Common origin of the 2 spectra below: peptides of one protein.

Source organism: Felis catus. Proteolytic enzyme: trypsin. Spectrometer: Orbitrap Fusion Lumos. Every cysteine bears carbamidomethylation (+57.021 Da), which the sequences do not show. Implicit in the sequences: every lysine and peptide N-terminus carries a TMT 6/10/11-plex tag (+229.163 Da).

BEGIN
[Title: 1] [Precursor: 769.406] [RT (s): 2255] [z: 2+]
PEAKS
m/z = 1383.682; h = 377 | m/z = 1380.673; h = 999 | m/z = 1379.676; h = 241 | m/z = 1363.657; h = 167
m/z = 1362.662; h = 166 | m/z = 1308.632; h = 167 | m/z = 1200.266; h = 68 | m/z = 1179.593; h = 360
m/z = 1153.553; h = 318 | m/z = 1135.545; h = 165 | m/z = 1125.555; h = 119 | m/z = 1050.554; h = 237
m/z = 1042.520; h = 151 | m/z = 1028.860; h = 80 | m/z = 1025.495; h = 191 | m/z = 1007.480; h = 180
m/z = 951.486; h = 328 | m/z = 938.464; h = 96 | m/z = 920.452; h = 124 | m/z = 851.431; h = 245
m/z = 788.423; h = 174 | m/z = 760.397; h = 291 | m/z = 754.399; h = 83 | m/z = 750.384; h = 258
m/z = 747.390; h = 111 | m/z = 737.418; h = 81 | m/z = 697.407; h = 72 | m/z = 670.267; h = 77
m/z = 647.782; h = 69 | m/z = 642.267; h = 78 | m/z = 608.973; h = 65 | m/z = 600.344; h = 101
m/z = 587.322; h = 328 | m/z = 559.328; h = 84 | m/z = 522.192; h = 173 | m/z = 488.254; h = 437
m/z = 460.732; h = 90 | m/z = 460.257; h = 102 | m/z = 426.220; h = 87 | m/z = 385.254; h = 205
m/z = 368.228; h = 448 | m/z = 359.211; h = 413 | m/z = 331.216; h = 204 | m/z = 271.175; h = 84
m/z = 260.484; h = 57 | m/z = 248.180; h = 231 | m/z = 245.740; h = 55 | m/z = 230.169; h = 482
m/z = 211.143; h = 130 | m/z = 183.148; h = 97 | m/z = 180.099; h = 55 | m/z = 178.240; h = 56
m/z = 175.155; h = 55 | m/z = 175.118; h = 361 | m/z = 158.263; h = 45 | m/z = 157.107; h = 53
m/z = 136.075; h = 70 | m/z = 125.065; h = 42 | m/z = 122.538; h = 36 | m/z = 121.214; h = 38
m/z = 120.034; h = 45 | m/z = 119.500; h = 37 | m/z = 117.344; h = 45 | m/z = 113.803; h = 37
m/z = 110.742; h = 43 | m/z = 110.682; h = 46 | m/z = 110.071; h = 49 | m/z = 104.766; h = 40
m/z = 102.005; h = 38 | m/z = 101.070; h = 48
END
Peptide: EEVYTSSQPLR, high
Fragment matches:
101.070,Imm-Q
136.075,Imm-Y
157.107,y1-H2O
175.118,y1
183.148,PL-CO internal
211.143,PL internal
230.169,tag ion
271.175,y2-NH3
331.216,a1
359.211,b1
368.228,y3-NH3
385.254,y3
460.257,a2
488.254,b2
559.328,a3
587.322,b3
600.344,y5
750.384,b4
760.397,precursor-H2O 2+
788.423,y7
851.431,b5
920.452,b6-H2O
938.464,b6
951.486,y8
1007.480,b7-H2O
1025.495,b7
1050.554,y9
1125.555,a8
1135.545,b8-H2O
1153.553,b8
1179.593,y10

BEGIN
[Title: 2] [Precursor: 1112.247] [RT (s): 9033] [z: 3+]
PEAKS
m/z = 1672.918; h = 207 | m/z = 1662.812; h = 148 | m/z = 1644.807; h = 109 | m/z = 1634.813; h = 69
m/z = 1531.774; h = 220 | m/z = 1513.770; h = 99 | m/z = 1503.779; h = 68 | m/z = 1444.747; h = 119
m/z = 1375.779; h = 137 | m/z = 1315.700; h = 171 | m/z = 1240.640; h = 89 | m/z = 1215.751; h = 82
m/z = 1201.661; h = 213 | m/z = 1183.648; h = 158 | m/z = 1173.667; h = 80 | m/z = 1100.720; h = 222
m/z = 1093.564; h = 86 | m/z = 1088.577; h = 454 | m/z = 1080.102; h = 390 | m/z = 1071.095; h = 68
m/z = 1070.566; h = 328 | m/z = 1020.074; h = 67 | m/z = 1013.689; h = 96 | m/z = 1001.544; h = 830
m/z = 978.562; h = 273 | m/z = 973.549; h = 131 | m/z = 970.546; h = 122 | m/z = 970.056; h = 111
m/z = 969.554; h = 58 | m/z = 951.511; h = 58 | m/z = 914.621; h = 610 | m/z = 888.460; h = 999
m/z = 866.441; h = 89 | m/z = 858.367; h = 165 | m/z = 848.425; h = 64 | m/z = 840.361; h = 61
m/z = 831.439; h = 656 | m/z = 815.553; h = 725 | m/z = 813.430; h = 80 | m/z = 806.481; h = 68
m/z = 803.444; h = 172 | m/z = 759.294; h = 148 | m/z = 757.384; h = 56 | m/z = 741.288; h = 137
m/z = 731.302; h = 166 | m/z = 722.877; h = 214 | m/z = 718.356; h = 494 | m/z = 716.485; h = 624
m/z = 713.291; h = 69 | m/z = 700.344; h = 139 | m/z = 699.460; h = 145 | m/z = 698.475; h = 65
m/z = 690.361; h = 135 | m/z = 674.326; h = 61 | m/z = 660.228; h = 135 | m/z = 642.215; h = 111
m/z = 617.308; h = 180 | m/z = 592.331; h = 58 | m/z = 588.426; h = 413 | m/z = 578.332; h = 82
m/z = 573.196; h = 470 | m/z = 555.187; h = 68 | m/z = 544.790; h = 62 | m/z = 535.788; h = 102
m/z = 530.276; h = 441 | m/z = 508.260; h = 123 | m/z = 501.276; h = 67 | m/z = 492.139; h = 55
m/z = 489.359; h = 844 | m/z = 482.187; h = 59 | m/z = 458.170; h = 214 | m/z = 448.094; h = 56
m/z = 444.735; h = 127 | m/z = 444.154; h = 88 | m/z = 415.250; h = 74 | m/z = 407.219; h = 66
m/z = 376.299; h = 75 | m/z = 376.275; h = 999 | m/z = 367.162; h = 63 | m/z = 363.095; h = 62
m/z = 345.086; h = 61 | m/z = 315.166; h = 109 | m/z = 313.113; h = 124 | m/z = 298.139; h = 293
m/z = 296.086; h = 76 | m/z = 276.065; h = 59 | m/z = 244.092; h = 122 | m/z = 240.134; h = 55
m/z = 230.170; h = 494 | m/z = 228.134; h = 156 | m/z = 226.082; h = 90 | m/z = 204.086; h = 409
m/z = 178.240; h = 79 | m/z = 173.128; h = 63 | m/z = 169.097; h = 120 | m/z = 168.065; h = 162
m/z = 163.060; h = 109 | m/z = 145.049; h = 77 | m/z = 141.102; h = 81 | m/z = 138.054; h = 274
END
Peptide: GQDSTLGLSLNESMPAECDSVVVQVLK, high
Fragment matches:
141.102,PA-CO internal
169.097,PA internal
228.134,LN internal
230.170,tag ion
244.092,QD internal
276.065,CD internal
298.139,PAE internal
315.166,SLN internal
345.086,CDS-H2O internal
363.095,CDS internal
376.275,y1
415.250,b2
458.170,PAEC internal
489.359,y2
492.139,ECDS internal
530.276,b3
573.196,PAECD internal
588.426,y3
617.308,b4
660.228,PAECDS internal
690.361,a5
698.475,y4-H2O
699.460,y4-NH3
700.344,b5-H2O
716.485,y4
718.356,b5
803.444,a6
813.430,b6-H2O
815.553,y5
831.439,b6
888.460,b7
914.621,y6
973.549,a8
1001.544,b8
1013.689,y7
1070.566,b9-H2O
1088.577,b9
1100.720,y8
1173.667,a10
1183.648,b10-H2O
1201.661,b10
1215.751,y9
1315.700,b11
1375.779,y10
1444.747,b12
1503.779,a13
1513.770,b13-H2O
1531.774,b13
1634.813,a14
1644.807,b14-H2O
1662.812,b14
1672.918,y13

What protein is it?
fatty acid amide hydrolase (FAAH, A0ABI8A8D0).

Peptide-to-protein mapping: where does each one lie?
GQDSTLGLSLNESMPAECDSVVVQVLK (234-260), EEVYTSSQPLR (401-411).

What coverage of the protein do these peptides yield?
38/664 residues (6%).